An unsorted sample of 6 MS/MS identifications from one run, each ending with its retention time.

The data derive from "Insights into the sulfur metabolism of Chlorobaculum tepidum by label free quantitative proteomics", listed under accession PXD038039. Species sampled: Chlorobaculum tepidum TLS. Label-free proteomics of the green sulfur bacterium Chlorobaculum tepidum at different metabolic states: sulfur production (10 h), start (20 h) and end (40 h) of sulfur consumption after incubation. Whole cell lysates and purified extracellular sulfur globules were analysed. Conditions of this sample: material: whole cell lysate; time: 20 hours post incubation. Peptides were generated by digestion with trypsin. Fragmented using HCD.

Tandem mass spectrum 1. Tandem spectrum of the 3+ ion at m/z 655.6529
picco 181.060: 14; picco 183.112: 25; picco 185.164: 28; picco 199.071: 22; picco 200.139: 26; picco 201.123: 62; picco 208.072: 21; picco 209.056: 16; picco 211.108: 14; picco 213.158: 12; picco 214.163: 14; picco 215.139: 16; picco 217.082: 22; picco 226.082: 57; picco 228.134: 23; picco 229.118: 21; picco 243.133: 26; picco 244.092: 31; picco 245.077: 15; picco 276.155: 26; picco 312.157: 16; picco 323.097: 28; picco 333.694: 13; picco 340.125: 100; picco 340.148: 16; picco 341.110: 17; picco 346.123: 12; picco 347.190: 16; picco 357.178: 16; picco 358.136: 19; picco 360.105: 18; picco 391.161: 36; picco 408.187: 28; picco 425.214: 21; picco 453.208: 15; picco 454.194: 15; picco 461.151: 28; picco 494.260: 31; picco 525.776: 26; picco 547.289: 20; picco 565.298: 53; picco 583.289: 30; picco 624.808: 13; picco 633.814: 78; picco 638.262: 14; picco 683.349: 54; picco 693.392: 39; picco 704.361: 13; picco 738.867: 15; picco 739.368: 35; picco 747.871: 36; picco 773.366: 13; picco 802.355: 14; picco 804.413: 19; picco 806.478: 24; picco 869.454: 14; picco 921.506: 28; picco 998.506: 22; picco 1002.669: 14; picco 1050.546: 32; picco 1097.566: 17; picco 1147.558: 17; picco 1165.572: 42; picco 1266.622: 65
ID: ENNLEVTDEDIKAFAEK
Conf.: 0.99
Ions assigned: 340.13 b3-H2O | 633.81 y11++ | 1266.62 y11 | 201.12 int. VT | 226.08 b2-H2O | 683.35 y12++ | 565.30 y5 | 1165.57 y10 | 693.39 y6 | 747.87 y13++ | 1050.55 y9 | 244.09 b2 | 494.26 y4 | 583.29 y10++ | 461.15 int. TDED | 921.51 y8 | 200.14 int. KA | 243.13 int. LE | 276.16 y2 | 525.78 y9++ | 183.11 int. VT-H2O | 806.48 y7 | 228.13 int. NL | 217.08 int. TD | 199.07 int. TD-H2O | 229.12 int. EV | 547.29 y5-H2O | 358.14 b3 | 804.41 y14++ | 360.11 int. DED | 1147.56 y10-H2O | 341.11 b3-NH3 | 347.19 y3 | 215.14 int. LE-CO | 357.18 int. NLE | 738.87 y13-H2O++ | 245.08 int. DE | 453.21 b4-H2O | 454.19 b4-NH3 | 211.11 int. EV-H2O | 624.81 y11-H2O++ | 346.12 int. TDE
Recorded at 112.2 min

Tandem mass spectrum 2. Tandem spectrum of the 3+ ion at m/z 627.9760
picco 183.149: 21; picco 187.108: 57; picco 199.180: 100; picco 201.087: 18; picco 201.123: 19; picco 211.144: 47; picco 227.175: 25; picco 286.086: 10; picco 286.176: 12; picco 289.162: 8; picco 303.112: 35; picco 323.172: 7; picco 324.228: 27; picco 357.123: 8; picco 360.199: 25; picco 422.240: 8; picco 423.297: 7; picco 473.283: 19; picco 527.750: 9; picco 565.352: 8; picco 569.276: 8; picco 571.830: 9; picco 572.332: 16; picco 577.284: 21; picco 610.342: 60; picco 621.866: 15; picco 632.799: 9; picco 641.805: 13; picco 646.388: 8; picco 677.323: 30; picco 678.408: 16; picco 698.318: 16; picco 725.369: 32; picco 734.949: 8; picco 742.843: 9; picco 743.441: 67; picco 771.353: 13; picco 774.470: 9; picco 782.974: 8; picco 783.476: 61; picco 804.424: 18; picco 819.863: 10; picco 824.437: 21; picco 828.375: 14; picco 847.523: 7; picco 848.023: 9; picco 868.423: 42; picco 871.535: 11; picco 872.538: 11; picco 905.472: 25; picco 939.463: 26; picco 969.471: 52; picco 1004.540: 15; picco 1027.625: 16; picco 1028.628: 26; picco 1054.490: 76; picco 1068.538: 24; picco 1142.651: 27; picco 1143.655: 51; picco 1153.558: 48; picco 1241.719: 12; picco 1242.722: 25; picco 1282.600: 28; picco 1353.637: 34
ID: LINGMAEVDDVDHLANR
Conf.: 0.99
Ions assigned: 199.18 a2 | 1054.49 y9 | 610.34 y5 | 1153.56 y10 | 303.11 int. NGM | 1353.64 y12 | 725.37 y6 | 677.32 y12++ | 1282.60 y11 | 939.46 y8 | 227.18 b2 | 360.20 y3 | 824.44 y7 | 577.28 y10++ | 473.28 y4 | 201.09 int. AE | 828.38 y15++ | 771.35 y14++ | 641.81 y11++ | 819.86 y15-NH3++ | 527.75 y9++ | 742.84 y13++ | 632.80 y11-H2O++ | 289.16 y2
Probably mixed in: SVVTGIEM[Oxidation]FQK, charge 2, m/z 627.82; its peaks: 187.11 b2 | 286.18 b3 | 422.24 y3 | 569.28 y4 | 698.32 y5 | 868.42 y7 | 969.47 y8 | 1068.54 y9
Recorded at 114.2 min

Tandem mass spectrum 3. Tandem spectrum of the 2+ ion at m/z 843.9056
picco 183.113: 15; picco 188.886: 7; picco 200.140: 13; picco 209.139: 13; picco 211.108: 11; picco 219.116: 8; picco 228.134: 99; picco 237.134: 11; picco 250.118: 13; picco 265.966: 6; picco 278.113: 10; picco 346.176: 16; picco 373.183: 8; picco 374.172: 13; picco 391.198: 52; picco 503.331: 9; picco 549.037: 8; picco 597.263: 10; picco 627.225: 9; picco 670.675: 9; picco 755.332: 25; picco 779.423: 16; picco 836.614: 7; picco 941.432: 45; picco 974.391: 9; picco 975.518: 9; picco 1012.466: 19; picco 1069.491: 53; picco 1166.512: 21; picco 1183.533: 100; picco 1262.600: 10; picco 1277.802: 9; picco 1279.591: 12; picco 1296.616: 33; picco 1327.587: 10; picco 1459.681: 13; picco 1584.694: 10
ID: INYLNGAVSGTGSYDR
Conf.: 0.99
Ions assigned: 1183.53 y12 | 228.13 b2 | 1069.49 y11 | 391.20 b3 | 941.43 y9 | 1296.62 y13 | 755.33 y7 | 1166.51 y12-NH3 | 1012.47 y10 | 200.14 a2 | 374.17 b3-NH3 | 250.12 int. NY-CO | 1459.68 y14 | 1279.59 y13-NH3 | 211.11 b2-NH3 | 278.11 int. NY | 597.26 y5 | 373.18 b3-H2O
Recorded at 92.0 min

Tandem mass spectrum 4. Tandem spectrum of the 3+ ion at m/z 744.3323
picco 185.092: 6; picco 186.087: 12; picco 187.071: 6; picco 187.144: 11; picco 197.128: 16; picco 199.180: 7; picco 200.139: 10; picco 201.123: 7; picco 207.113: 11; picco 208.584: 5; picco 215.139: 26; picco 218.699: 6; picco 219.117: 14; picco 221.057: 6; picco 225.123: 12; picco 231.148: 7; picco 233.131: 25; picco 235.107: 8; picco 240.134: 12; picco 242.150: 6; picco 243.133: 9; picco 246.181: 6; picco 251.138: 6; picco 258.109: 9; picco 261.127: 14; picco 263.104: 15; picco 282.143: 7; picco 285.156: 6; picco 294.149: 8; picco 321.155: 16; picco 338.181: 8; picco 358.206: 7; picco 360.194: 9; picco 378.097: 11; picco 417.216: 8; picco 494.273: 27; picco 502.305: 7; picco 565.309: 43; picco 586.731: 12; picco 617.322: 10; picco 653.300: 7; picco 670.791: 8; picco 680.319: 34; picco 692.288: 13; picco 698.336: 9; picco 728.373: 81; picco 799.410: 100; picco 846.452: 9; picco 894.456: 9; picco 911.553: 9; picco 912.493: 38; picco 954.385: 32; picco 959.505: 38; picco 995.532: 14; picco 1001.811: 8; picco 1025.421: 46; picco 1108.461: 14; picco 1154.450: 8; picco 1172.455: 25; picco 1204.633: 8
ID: KFDDGEFDAM[Oxidation]M[Oxidation]LAYAGVYR
Conf.: 0.99
Ions assigned: 799.41 y7 | 728.37 y6 | 1025.42 b9 | 565.31 y5 | 912.49 y8 | 954.39 b8 | 494.27 y4 | 233.13 int. M[Oxidation]L-CO | 1172.46 b10 | 321.16 y2-NH3 | 263.10 int. FD | 1108.46 b10-CH4SO | 995.53 y9-CH4SO | 261.13 int. M[Oxidation]L | 692.29 b6 | 586.73 b10++ | 207.11 int. AY-CO | 235.11 int. AY | 338.18 y2 | 1154.45 b10-H2O | 187.07 int. GE
Recorded at 126.8 min

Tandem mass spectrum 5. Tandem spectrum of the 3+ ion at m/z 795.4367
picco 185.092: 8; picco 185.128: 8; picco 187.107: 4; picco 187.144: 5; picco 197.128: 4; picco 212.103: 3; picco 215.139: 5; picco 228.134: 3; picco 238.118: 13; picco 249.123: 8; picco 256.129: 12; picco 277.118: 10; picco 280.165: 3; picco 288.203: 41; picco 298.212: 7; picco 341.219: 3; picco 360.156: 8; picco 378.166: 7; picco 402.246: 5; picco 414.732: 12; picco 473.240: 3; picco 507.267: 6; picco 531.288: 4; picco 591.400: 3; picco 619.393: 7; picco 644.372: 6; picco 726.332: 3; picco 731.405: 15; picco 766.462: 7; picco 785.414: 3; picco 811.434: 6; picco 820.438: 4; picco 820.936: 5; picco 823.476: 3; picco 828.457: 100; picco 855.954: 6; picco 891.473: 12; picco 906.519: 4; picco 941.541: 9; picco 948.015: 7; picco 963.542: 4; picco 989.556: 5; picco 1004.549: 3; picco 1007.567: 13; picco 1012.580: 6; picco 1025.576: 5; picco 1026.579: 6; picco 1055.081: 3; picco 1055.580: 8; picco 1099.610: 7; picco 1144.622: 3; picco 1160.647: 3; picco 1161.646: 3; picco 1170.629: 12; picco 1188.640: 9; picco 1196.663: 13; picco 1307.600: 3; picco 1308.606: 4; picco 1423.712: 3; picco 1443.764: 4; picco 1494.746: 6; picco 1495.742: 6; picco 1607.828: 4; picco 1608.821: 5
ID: AILLAHFGTTYPSALPSLENIR
Conf.: 0.99
Ions assigned: 828.46 y7 | 288.20 y2 | 731.41 y6 | 1007.57 b10-H2O | 1196.66 y11 | 238.12 int. PSA-H2O | 1170.63 b11-H2O | 256.13 int. PSA | 414.73 y7++ | 941.54 y8 | 1188.64 b11 | 185.09 int. PS | 185.13 b2 | 1099.61 y10 | 766.46 b7 | 619.39 b6 | 298.21 b3 | 1012.58 y9 | 811.43 y7-NH3 | 1026.58 b10 iso1 | 644.37 y5 | 402.25 y3 | 1025.58 b10 | 531.29 y4 | 1443.76 b14 | 906.52 b9-H2O | 228.13 int. NI | 591.40 a6 | 823.48 b8 | 1161.65 a11 iso1 | 1160.65 a11
Recorded at 169.5 min

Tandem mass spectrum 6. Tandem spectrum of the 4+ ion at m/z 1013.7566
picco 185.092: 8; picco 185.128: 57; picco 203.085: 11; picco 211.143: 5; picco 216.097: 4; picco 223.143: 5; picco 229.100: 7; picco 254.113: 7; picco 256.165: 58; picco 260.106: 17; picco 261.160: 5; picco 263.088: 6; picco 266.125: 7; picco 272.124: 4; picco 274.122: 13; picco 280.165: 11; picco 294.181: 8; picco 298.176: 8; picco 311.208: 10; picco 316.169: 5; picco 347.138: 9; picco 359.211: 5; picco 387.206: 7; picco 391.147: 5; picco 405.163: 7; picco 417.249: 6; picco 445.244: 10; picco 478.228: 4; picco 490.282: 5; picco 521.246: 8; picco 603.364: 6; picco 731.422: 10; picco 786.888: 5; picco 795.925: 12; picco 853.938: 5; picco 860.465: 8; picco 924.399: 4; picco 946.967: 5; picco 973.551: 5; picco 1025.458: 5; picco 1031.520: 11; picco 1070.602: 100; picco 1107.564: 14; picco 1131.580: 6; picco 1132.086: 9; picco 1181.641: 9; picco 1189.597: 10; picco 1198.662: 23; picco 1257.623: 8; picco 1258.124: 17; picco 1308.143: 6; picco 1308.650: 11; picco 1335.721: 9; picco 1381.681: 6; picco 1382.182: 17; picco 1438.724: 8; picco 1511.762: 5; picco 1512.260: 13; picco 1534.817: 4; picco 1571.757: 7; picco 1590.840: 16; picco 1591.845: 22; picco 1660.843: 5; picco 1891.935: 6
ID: IAAMMQSPSIFIFTHDSIGLGEDGPTHQPIEQLAMLR
Conf.: 0.99
Ions assigned: 1070.60 y9 | 256.17 b3 | 185.13 b2 | 1198.66 y10 | 1591.85 y14 iso1 | 260.11 int. MQ | 1258.12 y23++ iso1 | 1382.18 y25++ iso1 | 1590.84 y14 | 274.12 int. AAM | 1512.26 y27++ iso1 | 795.93 y14++ | 1308.65 y24++ iso1 | 280.17 int. PSI-H2O | 1031.52 y19++ | 203.09 int. AM | 445.24 int. PSIF | 731.42 y6 | 1335.72 y11 | 1132.09 y21++ iso1 | 1181.64 y10-NH3 | 347.14 int. MQS | 298.18 int. PSI | 185.09 int. SP | 1257.62 y23++ | 860.47 y7 | 254.11 int. SPS-H2O | 387.21 b4 | 266.13 int. HQ | 405.16 int. AAMM | 1891.94 y17 | 263.09 int. MM | 1308.14 y24++ | 1381.68 y25++ | 1131.58 y21++ | 603.36 y5 | 973.55 y8 | 211.14 int. PI | 1511.76 y27++ | 391.15 int. MMQ | 261.16 int. IF | 490.28 y4 | 316.17 int. LAM | 359.21 a4 | 216.10 int. QS | 272.12 int. SPS
Recorded at 180.0 min